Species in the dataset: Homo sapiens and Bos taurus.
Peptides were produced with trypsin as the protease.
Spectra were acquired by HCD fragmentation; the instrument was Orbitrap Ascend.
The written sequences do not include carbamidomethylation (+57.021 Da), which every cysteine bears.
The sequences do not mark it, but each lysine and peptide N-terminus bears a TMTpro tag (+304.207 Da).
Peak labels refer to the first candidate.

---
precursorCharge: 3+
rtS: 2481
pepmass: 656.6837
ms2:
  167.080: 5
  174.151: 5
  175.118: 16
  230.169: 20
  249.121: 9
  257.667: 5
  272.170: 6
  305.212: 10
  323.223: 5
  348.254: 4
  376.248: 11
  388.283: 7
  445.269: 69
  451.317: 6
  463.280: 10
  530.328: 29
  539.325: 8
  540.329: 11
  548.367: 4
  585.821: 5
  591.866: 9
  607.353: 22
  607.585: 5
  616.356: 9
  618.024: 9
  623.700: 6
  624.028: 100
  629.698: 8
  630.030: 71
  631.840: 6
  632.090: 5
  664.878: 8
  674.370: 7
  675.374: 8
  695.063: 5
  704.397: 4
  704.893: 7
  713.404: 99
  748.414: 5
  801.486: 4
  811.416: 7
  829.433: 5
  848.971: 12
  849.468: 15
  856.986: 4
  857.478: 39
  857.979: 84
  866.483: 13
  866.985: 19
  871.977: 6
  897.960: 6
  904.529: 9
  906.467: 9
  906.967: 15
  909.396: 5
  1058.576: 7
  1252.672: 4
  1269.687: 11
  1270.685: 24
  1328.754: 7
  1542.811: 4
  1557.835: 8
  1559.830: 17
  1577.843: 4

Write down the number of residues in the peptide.
12 residues long.

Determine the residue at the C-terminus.
Arginine, symbol R.

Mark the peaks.
y1 +R at 175.118, y6²⁺ at 530.328, y8²⁺ +GD at 616.356, y9 +P at 1328.754, y9²⁺ at 664.878, y10²⁺ +P at 713.404, b1 +A at 376.248, b6 at 909.396, y4-NH3 at 801.486, y8-H2O²⁺ at 607.353, y10-H2O²⁺ at 704.397, y10-NH3²⁺ at 704.893, b2-H3PO4 at 445.269, b6-H3PO4 at 811.416, a1 at 348.254, precursor-H3PO4³⁺ at 624.028, whole tag at 305.212

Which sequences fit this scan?
1. AS(+79.97)PPGDLQNPKR, confident, 98%

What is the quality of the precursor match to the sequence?
By calculation the m/z is 656.6902, which means an error of -9.8 ppm.

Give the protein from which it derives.
DNA fragmentation factor subunit alpha (DFFA, O00273, Homo sapiens), residues 314 to 325.

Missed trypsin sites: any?
1, on the C-terminal side of K11.